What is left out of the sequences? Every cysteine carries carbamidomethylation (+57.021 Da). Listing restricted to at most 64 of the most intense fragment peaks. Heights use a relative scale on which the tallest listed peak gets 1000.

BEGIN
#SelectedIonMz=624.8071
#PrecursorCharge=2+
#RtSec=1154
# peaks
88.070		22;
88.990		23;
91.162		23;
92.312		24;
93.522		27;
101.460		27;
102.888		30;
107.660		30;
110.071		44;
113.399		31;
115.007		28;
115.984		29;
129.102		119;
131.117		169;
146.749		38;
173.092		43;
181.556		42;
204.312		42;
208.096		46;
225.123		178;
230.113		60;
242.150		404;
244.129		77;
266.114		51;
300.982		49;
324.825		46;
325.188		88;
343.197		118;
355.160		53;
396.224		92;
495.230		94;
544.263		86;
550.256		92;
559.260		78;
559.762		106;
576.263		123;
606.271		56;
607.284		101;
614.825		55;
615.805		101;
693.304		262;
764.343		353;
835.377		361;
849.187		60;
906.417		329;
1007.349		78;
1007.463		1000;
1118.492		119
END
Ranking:
1) IQTAAASDENTK, probability 99%
Precursor mass error: +0.2 ppm
Share of listed intensity explained: 73%
Bonds covered: 6 of 11
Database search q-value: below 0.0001
Protein's organism: Prevotella intermedia
Precursor neutral mass: 1247.600 Da
Ions assigned:
606.271	y5
693.304	y6
764.343	y7
835.377	y8
906.417	y9
1007.463	y10
242.150	b2
343.197	b3
129.102	y1-H2O
495.230	y10-H2O²⁺
1118.492	y11-NH3
559.260	y11-H2O²⁺
225.123	b2-NH3
325.188	b3-H2O
396.224	b4-H2O
615.805	precursor-H2O²⁺
173.092	internal-TA
230.113	internal-QT
244.129	internal-TAA
559.762	y11-H2O²⁺+i

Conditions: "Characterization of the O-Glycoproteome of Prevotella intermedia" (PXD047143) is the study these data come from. Sample: Prevotella intermedia ATCC 25611 = DSM 20706. Digestion enzyme: trypsin. Data were collected on Orbitrap Fusion Lumos.